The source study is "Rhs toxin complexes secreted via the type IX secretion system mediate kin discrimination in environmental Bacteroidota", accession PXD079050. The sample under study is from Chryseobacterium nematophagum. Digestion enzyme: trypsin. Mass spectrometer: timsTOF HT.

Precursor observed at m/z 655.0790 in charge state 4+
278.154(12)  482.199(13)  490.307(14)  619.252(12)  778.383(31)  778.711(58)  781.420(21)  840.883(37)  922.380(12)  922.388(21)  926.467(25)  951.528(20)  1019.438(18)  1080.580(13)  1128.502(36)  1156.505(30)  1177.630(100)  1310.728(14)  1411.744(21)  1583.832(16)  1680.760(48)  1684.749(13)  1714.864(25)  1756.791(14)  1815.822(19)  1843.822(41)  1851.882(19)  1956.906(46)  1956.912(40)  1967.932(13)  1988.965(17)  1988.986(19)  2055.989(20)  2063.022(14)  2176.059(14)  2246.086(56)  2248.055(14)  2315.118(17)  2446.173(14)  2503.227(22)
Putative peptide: GGGLSADAHHMTAPHPEGLGAYLVMK (0.99)
Modified residues: none | Chemical formula: C114H177N33O34S2 | Precursor mass error: +11.1 ppm | Explained intensity: 48% | Bond coverage: 15 of 25 | Order not fixed by the main ion series: A6-A8, T12-A13, P14-H15, G18-L19, G20-Y22, L23-V24, M25-K26
Identified fragments: 1177.630: y11; 778.711: y22(3+) M+1; 2246.086: y21; 778.383: y22(3+); 1714.864: y16; 926.467: y17(2+); 2503.227: y24; 781.420: y7; 1411.744: y13; 951.528: y9; 1988.986: y18; 2315.118: y22-H2O; 1583.832: y15; 2446.173: y23; 490.307: y4; 1080.580: y10; 278.154: y2